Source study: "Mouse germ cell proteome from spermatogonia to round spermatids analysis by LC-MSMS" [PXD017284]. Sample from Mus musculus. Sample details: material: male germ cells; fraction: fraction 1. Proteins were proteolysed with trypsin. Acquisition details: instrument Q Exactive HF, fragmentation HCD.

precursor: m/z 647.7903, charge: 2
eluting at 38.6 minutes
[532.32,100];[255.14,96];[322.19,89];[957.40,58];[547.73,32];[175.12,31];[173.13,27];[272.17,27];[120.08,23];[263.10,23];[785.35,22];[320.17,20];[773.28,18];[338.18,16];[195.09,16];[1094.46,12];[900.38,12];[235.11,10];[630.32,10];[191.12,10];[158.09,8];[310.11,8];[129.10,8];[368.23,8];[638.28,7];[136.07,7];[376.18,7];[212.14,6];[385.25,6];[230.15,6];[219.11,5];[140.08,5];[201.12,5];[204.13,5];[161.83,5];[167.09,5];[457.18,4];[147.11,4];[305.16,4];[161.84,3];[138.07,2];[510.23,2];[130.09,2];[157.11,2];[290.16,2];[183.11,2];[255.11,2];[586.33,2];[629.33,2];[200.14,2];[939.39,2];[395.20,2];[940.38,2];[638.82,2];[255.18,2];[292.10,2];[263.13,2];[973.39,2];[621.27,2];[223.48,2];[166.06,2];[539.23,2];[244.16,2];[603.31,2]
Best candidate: SIHGDFSNDFR (99%)
Chemical formula: C56H79N17O19 | Monoisotopic mass: 1293.5738 Da | Share of listed intensity explained: 55% | Backbone bonds with an ion: 7 of 10 | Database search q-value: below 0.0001 | Protein: Integrator complex subunit 9 (Ints9, Q8K114) | Organism: Mus musculus | Precursor neutral mass: 1293.566 Da
Fragment matches:
imm(F)	120.08
y1-H2O	157.11
y1-NH3	158.09
int HG-CO	167.09
a2	173.13
y1	175.12
b2-H2O	183.11
int HG	195.09
b2	201.12
int FS	235.11
int DF	263.10
y2-NH3	305.16
int HGD	310.11
b3-H2O	320.17
y2	322.19
b3	338.18
b4	395.20
int HGDF	457.18
b5	510.23
y9^2	547.73
y5	638.28
y6	785.35
y7	900.38
y8-H2O	939.39
y8-NH3	940.38
y8	957.40
b9	973.39
y9	1094.46